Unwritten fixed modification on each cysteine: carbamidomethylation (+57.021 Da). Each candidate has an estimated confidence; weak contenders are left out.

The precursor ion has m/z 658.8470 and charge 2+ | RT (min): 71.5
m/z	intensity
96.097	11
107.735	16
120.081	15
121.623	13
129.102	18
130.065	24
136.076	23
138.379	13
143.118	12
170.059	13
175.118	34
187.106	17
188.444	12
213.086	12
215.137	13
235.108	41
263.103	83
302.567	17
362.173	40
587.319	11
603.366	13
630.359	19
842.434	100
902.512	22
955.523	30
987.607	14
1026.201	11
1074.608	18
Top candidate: DFVIPDQVIDR
Conf.: high
Modified residues: none | Chemical formula: C59H93N15O19 | Intensity explained: 56% | Cleavages seen: 5 of 10 | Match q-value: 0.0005 | Source protein: S-methyl-5'-thioadenosine phosphorylase (ASPBRDRAFT_167317, A0A1L9V204) | Location: 653-663 | Neutral mass: 1315.679 Da | Stretches of unproven order: D1-F2, P5-D6, Q7-D10
Peak identities: imm F at 120.081; y1 at 175.118; int. PD at 213.086; a2 at 235.108; b2 at 263.103; b3 at 362.173; y5 at 630.359; y7 at 842.434; y8 at 955.523

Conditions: The sample under study is from Aspergillus brasiliensis CBS 101740. Enzyme used for proteolysis: trypsin. MS used: Q Exactive HF.